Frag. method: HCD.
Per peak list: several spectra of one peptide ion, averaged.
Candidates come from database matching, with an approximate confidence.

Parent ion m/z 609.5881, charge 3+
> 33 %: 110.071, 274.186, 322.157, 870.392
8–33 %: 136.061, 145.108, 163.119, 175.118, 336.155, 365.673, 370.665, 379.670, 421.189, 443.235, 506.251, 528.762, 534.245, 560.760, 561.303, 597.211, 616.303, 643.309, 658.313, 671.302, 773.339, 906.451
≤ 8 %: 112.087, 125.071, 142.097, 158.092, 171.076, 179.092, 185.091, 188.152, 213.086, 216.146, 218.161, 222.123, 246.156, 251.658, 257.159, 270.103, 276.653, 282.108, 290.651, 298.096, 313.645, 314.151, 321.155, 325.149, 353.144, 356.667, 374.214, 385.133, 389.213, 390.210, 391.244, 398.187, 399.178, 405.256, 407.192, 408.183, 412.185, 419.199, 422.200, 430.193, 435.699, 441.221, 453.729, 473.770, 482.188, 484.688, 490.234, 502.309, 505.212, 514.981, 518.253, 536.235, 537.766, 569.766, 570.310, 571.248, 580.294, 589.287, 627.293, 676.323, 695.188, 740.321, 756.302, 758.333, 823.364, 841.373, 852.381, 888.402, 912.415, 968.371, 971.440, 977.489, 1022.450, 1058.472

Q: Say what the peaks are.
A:
y1 +R	175.118
y2 +V	274.186
y3 +D	389.213
y4 +E	518.253
y5 +A	589.287
y8 +PDS[+79.9663]	968.371
y8(2+)	484.688
b1 +[+144.1021]-T	246.156
b2 +Q	374.214
b3 +C[+57.0215]	534.245
b4 +H	671.302
b4(2+)	336.155
b5 +S	758.333
b5(2+)	379.670
b6(2+) +T	430.193
b8(2+) +PD	536.235
y1-17	158.092
y2-17	257.159
y6-98	658.313
y7-98	773.339
y8-98	870.392
y8-98(2+)	435.699
y9-98	971.440
y10-98	1058.472
b5-18	740.321
b5-18(2+)	370.665
b6-18	841.373
b6-18(2+)	421.189
a1	218.161
a3	506.251
a4	643.309
PD-28 internal	185.091
PD internal	213.086
C[+57.0215]H-28 internal	270.103
C[+57.0215]H internal	298.096
C[+57.0215]HS internal	385.133
PDS[+79.9663]AED internal	695.188
immonium H	110.071
immonium R-17	112.087
tag ion	145.108
y3 isotope	390.210

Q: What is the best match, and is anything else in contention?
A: [+144.1021]-TQC[+57.0215]HSTPDS[+79.9663]AEDVR (99%)

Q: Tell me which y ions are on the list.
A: y1, y2, y3, y4, y5 and y8.